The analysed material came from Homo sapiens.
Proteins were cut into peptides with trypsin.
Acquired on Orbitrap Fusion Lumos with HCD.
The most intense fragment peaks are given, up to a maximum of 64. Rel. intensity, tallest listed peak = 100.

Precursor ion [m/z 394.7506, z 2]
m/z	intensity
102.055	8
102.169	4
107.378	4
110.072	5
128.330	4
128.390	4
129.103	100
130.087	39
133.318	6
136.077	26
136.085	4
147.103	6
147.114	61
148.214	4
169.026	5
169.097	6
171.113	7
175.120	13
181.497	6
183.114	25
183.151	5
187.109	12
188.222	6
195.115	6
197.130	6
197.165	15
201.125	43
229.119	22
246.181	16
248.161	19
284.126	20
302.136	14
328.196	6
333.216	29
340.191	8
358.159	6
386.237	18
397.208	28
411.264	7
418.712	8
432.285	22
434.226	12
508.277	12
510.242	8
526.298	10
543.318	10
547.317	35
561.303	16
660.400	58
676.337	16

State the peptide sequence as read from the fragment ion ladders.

A neutral mass of 787.487 Da follows from the precursor at m/z 394.7506 with charge 2+.

y ladder from the C-terminus, baseline water + proton = 19.018:
y1 147.114: +128.096 = K
y2 246.181: +99.067 = V
y3 333.216: +87.035 = S
y4 432.285: +99.069 = V
y5 547.317: +115.032 = D
y6 660.400: +113.083 = L/I
From the final y ion to the full peptide (MH+): 128.09 = K

matched_peptide = KLDVSVK; calculated_mass = 787.480 Da. Telling L from I takes more than these masses.

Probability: 0.99
Annotated peaks: y1 147.114, y2 246.181, y3 333.216, y4 432.285, y5 547.317, y6 660.400, b5 543.318, y1-H2O 129.103, y1-NH3 130.087, b3-NH3 340.191, p-NH3^2 386.237, int DVS-H2O 284.126, int DVS 302.136